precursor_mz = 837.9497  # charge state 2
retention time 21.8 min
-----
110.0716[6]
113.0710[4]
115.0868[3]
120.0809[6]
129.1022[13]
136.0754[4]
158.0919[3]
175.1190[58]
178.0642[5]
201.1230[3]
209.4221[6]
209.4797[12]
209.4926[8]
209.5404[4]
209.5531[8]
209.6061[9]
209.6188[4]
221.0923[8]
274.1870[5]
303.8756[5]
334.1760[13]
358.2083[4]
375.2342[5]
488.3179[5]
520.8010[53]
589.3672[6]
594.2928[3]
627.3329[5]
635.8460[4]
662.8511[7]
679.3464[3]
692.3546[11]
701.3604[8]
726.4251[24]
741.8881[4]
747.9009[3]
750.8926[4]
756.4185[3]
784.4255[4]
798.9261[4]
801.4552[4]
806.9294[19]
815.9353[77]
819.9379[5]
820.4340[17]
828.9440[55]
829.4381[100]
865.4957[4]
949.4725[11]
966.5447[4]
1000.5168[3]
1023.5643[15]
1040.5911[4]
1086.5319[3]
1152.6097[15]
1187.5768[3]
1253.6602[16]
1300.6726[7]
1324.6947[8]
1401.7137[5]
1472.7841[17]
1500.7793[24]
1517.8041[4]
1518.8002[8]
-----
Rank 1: YGLATEGTRHTLTVR (confident, 99%)
Chemical formula: C72H119N23O23; Precursor error: -0.0 ppm; Matched intensity: 70%; Cleavages seen: 11 of 14; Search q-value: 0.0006; Source protein: Myosin-binding protein C, cardiac-type (MYBPC3, Q14896); Species: Homo sapiens; Order not fixed by the main ion series: T5-E6, G7-R9
Assignments: imm. H = 110.0716; imm. Y = 136.0754; y1-NH3+ = 158.0919; y1+ = 175.1190; int TV = 201.1230; b2+ = 221.0923; y2+ = 274.1870; b3+ = 334.1760; y3-NH3+ = 358.2083; y3+ = 375.2342; y4+ = 488.3179; y9++ = 520.8010; y5+ = 589.3672; b11++ = 594.2928; y11-NH3++ = 627.3329; y11++ = 635.8460; y12-NH3++ = 662.8511; b13-H2O++ = 692.3546; b13++ = 701.3604; y6+ = 726.4251; b14-H2O++ = 741.8881; y14-NH3++ = 747.9009; b14++ = 750.8926; y14++ = 756.4185; p-H2O++ = 828.9440; p-NH3++ = 829.4381; y7-NH3+ = 865.4957; b9+ = 949.4725; y8-NH3+ = 966.5447; y9-NH3+ = 1023.5643; y9+ = 1040.5911; b10+ = 1086.5319; y10-NH3+ = 1152.6097; b11+ = 1187.5768; y11-NH3+ = 1253.6602; b12+ = 1300.6726; y12-NH3+ = 1324.6947; b13+ = 1401.7137; a14+ = 1472.7841; b14+ = 1500.7793

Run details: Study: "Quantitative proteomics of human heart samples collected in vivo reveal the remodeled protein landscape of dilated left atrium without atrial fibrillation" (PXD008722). Source organism: Homo sapiens. The digest was prepared with trypsin. Spectra were acquired by HCD fragmentation; the instrument was Q Exactive.